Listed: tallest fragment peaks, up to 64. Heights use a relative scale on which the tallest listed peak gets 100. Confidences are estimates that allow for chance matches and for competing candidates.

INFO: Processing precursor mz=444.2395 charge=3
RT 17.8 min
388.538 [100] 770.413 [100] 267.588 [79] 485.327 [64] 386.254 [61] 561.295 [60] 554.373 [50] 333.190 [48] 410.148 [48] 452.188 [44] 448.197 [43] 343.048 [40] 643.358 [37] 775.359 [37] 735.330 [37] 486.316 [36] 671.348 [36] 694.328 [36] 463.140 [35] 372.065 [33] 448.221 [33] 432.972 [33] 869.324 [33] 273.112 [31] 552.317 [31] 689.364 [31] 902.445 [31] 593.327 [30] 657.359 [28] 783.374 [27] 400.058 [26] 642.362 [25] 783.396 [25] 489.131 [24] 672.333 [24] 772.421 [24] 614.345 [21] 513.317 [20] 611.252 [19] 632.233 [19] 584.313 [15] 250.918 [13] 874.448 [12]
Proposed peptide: RTGVVEQIDGTR, 90%
PTMs: none
Explained intensity: 24%
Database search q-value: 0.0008
Protein: DNA-directed RNA polymerase subunit beta (rpoB, B8GZW7)
Position in protein: 727-738
Organism: Caulobacter vibrioides
Observed mass: 1329.697 Da
Order not shown by the fragments: R1-V5, G10-R12
Annotation: y3 at 333.190 | y4 at 448.221 | b5 at 513.317 | y5 at 561.295 | b6 at 642.362 | y6-H2O at 671.348 | y6-NH3 at 672.333 | y6 at 689.364 | b7 at 770.413

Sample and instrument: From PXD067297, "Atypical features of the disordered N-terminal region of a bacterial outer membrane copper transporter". The sample material stems from Caulobacter vibrioides NA1000. The sample: strain: NA1000; medium: PYE. The digest was prepared with trypsin. Instrument = timsTOF Pro.